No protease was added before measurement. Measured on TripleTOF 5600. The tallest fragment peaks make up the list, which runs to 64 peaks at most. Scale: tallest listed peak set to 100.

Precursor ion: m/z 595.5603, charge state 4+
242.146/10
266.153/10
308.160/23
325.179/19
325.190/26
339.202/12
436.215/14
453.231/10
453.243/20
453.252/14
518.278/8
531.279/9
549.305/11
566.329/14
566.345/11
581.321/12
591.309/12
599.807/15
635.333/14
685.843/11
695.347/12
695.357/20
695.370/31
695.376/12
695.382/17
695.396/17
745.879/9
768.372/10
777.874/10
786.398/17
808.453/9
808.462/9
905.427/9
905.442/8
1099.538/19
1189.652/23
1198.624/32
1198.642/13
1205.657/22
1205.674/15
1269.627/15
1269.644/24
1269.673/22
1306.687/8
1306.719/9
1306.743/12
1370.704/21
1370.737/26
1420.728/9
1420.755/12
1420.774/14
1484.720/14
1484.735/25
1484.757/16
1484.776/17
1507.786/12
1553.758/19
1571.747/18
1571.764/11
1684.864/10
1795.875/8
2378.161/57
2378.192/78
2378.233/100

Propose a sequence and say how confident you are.
NPIQLELSNTAVLHQM(+15.99)RRDQ
Reliability: 0.98
Next best: none close

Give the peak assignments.
- b3-NH3, 308.160
- b3, 325.190
- PIQ internal, 339.202
- b4-NH3, 436.215
- b4, 453.243
- b5-NH3, 549.305
- b5, 566.329
- PIQLE internal, 581.321
- precursor-NH3⁴⁺, 591.309
- y9²⁺, 599.807
- y10²⁺, 635.333
- y11²⁺, 685.843
- b6, 695.370
- y13-NH3²⁺, 777.874
- y13²⁺, 786.398
- b7, 808.453
- y8, 1099.538
- y9, 1198.624
- y10-CH4SO, 1205.657
- y10, 1269.644
- y11-CH4SO, 1306.687
- y11, 1370.704
- y12-CH4SO, 1420.728
- y12, 1484.735
- y13-CH4SO, 1507.786
- y13-H2O, 1553.758
- y13, 1571.764
- y14, 1684.864
- y15-H2O, 1795.875

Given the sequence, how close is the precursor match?
Calc. m/z 595.5604, error -0.2 ppm.

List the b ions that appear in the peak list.
b3, b4, b5, b6 and b7.

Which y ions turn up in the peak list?
y8, y9, y10, y11, y12, y13 and y14.

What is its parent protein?
Carbohydrate sulfotransferase 11 (CHST11, Q9NPF2), residues 65 to 84.